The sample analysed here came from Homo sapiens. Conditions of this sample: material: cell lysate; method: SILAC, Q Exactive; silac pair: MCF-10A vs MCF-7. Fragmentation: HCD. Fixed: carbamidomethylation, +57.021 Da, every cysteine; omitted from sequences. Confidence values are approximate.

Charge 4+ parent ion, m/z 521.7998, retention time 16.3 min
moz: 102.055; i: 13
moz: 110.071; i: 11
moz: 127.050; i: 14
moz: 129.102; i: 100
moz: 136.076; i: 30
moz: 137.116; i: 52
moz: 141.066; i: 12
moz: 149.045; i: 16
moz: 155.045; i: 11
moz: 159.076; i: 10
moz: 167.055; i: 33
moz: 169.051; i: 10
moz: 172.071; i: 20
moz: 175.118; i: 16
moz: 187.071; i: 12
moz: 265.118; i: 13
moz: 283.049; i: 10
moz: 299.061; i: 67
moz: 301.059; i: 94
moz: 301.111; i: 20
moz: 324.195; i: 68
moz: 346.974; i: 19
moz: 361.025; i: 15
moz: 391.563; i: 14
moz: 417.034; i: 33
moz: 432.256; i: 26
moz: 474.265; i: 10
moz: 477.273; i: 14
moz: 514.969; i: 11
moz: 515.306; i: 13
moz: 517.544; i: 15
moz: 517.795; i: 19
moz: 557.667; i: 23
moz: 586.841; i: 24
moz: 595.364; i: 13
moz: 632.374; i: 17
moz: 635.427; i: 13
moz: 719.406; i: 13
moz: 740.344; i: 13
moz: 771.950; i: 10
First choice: GNEIKLEKPKGKDSKKER
Confidence in the match: high, 99%
Runners-up: none close
Formula: C89H158N28O29 | Calculated mass: 2083.1750 Da | Error: -2.3 ppm | Protein match: Nucleolin (NCL, P19338) | Position in protein: 373-390 | Protein's organism: Homo sapiens | Order not shown by the fragments: G1-N2, E7-K8, P9-K10, G11-D13, S14-K15, K16-E17
Ions assigned:
102.055 → immonium E
155.045 → b2-NH3
172.071 → b2
175.118 → y1
301.111 → b3
324.195 → y5^2
391.563 → y10^3
432.256 → y3
474.265 → y8^2
477.273 → y12^3
514.969 → y13^3
515.306 → y13^3 13C
517.544 → prec-NH3^4
517.795 → prec-NH3^4 13C
557.667 → y14^3
586.841 → y10^2
595.364 → y15^3
719.406 → b13^2
771.950 → y13^2